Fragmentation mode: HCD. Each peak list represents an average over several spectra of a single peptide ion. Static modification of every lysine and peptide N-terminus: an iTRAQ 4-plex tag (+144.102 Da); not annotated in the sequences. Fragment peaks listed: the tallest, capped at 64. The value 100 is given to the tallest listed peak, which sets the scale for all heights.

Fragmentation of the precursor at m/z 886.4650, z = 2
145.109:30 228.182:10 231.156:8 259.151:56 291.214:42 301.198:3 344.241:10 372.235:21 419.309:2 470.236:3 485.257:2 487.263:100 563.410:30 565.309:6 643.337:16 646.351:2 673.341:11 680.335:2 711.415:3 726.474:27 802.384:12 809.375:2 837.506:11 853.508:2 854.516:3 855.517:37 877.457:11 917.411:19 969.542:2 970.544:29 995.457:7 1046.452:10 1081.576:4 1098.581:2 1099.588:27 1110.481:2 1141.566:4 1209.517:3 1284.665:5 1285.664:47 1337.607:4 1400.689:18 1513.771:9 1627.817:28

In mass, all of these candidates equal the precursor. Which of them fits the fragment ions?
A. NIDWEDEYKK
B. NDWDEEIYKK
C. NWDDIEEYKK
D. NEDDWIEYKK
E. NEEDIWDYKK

Candidate A. How many b and y ions does each candidate match? 18 for A, 7 for B, 9 for C, 9 for D and 7 for E.

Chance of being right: 0.99
Peak labels:
whole tag 145.109
a1 231.156
b1 259.151
y1 291.214
a2 344.241
b2 372.235
b3-NH3 470.236
b3 487.263
y2 563.410
int. EYK 565.309
y7 2+ 643.337
b4 673.341
int. DEYK 680.335
y3 726.474
b5 802.384
y4-H2O 837.506
y4 855.517
p-H2O 2+ 877.457
b6 917.411
y5 970.544
b7 1046.452
y6-H2O 1081.576
y6 1099.588
b8 1209.517
y7 1285.664
y8 1400.689
y9 1513.771